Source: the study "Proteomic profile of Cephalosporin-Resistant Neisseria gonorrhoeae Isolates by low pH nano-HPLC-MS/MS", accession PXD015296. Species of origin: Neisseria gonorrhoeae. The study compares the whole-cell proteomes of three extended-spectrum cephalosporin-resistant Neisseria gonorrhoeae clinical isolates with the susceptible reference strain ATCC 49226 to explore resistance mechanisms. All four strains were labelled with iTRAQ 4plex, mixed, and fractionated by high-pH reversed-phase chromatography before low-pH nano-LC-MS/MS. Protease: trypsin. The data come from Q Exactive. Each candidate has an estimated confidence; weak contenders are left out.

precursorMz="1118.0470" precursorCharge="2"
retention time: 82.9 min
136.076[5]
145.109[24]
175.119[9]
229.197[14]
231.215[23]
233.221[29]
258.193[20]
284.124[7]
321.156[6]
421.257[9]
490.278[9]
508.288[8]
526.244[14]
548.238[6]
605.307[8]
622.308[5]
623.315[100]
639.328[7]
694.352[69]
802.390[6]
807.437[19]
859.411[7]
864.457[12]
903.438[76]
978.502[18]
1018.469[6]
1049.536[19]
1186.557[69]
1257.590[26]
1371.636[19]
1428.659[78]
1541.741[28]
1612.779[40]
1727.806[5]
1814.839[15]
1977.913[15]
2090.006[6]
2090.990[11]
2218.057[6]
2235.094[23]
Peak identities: 136.076: imm Y, 145.109: intact tag, 175.119: y1, 258.193: b1, 284.124: internal PAD, 321.156: y2-NH3, 421.257: b2, 490.278: b3-H2O, 508.288: b3, 526.244: y4, 548.238: internal PADTY, 605.307: b4-H2O, 622.308: y5-NH3, 623.315: b4, 639.328: y5, 694.352: b5, 802.390: y6, 807.437: b6, 864.457: b7, 903.438: y7, 978.502: b8, 1018.469: y8, 1049.536: b9, 1186.557: y10, 1257.590: y11, 1371.636: y12, 1428.659: y13, 1541.741: y14, 1612.779: y15, 1727.806: y16, 1814.839: y17, 1977.913: y18, 2235.094: p
Sequence: [+144.1021]-LYSDALGNAPADTYIGMYR
Posterior probability: 99%
Precursor error: -0.2 ppm
Share of listed intensity explained: 89%
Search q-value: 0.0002
Observed mass: 2234.079 Da
Order taken from the database: P10-A11, G16-Y18